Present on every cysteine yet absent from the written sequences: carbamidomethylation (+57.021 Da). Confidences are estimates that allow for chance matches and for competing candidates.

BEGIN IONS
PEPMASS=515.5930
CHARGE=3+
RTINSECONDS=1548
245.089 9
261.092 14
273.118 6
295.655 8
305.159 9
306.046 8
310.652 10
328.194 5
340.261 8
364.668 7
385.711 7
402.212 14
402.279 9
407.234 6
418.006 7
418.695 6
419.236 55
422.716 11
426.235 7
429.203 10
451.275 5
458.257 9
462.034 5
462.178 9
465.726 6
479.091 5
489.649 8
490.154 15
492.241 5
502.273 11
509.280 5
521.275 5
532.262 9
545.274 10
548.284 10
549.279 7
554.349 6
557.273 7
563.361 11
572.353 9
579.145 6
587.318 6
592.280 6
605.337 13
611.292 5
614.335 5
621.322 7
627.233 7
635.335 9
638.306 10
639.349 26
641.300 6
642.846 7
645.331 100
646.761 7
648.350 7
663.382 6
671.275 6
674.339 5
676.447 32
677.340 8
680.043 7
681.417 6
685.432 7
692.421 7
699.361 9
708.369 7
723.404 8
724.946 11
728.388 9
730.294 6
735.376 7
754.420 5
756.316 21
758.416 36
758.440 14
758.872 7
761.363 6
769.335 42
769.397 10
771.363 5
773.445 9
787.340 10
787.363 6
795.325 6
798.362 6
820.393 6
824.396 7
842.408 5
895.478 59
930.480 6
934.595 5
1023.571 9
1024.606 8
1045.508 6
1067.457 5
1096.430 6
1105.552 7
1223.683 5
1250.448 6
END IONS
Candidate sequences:
1. MENFKHLPEPFR [near certain, 99%]
Modifications: none; Molecular formula: C71H105N19O18S; Bonds covered: 7 of 11; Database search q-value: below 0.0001; Protein match: Tryptophanase (tnaA, Q8XB34); Position in protein: 1-12; Taxon: Escherichia coli; Residues the ladder does not order: M1-E2, N3-F4, P10-R12
Matched peaks: 645.331 = y5; 895.478 = y7; 419.236 = y3; 769.335 = b6-H2O; 758.416 = y6; 402.212 = y3-NH3; 261.092 = b2; 548.284 = y4; 305.159 = y2-NH3; 1023.571 = y8; 642.846 = y10²⁺; 787.363 = b6

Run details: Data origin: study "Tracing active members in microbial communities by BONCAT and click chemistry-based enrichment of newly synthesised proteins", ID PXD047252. The study covers Saccharomyces cerevisiae and Escherichia coli str. K-12 substr. W3110. Recorded for this sample: extract: newly synthesised protein eluate (amino acid-blocked streptavidin beads). The digest was prepared with trypsin. Instrument = Bruker Daltonics timsTOF series.